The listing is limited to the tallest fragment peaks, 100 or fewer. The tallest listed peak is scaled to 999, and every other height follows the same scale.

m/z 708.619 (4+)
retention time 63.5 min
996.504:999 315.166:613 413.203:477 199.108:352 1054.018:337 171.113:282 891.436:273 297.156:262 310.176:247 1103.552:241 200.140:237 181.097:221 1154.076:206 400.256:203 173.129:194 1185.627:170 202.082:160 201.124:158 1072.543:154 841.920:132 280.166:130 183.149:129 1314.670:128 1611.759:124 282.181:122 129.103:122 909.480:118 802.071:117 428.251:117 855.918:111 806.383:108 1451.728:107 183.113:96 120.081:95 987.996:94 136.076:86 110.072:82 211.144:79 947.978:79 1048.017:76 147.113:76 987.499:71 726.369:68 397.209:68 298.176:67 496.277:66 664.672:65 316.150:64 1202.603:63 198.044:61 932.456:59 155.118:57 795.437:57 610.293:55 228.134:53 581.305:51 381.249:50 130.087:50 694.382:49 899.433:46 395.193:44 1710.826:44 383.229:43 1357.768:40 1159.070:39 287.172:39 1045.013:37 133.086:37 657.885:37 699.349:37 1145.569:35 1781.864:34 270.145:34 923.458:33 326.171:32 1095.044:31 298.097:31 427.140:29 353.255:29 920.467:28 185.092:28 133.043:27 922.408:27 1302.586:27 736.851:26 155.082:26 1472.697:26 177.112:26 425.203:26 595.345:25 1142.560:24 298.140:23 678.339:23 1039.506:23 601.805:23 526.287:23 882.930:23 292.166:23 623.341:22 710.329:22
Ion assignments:
y16^2+: 996.504
b3: 315.166
internal PTVD: 413.203
internal PT: 199.108
y17^2+: 1054.018
internal AV: 171.113
y14^2+: 891.436
b3-H2O: 297.156
y2: 310.176
y18^2+: 1103.552
internal NL-CO: 200.140
internal PT-H2O: 181.097
y19^2+: 1154.076
a4: 400.256
a2: 173.129
y9: 1185.627
internal SN: 202.082
b2: 201.124
y8: 1072.543
internal PTV-H2O: 280.166
internal LP-CO: 183.149
y10: 1314.670
y12: 1611.759
internal PIA: 282.181
y1-H2O: 129.103
y7: 909.480
y20^3+: 802.071
b4: 428.251
y13^2+: 855.918
y12^2+: 806.383
y11: 1451.728
b2-H2O: 183.113
y16-NH3^2+: 987.996
imm. Y: 136.076
imm. H: 110.072
internal LP: 211.144
y15^2+: 947.978
y1: 147.113
y16-H2O^2+: 987.499
y11^2+: 726.369
internal DPIA: 397.209
internal PTV: 298.176
y16^3+: 664.672
internal TVD: 316.150
y20^2+: 1202.603
y6: 795.437
internal NL: 228.134
y4: 581.305
internal PIAV: 381.249
y1-NH3: 130.087
y5: 694.382
y13: 1710.826
a3: 287.172
y17-H2O^2+: 1045.013
y19-NH3^2+: 1145.569
y14: 1781.864
internal DPI: 326.171
y18-NH3^2+: 1095.044
internal C[Carbamidomethyl]H: 298.097
internal C[Carbamidomethyl]HE: 427.140
b9-NH3: 920.467
imm. C(cam): 133.043
y3: 425.203
b3-NH3: 298.140
internal PIAVC[Carbamidomethyl]H: 678.339
y14-NH3^2+: 882.930
y2-H2O: 292.166
internal PTVDPI: 623.341
Assignment: LSNLPTVDPIAVC[Carbamidomethyl]HELYNTIRDYK, confident, 99%
PTMs: carbamidomethylation on C13
Calculated mass: 2830.4324 Da
Matched intensity: 87%
Backbone bonds with an ion: 22 of 23
Source protein: Protein polybromo-1 (PBRM1, Q86U86)
Organism: Homo sapiens
Precursor neutral mass: 2830.447 Da
Order not fixed by the main ion series: L1-S2

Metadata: The sample was taken from Homo sapiens. Sample conditions: strain: HEK293; material: cells; fraction: 02. Proteins were cut into peptides with trypsin. Fragmented by HCD.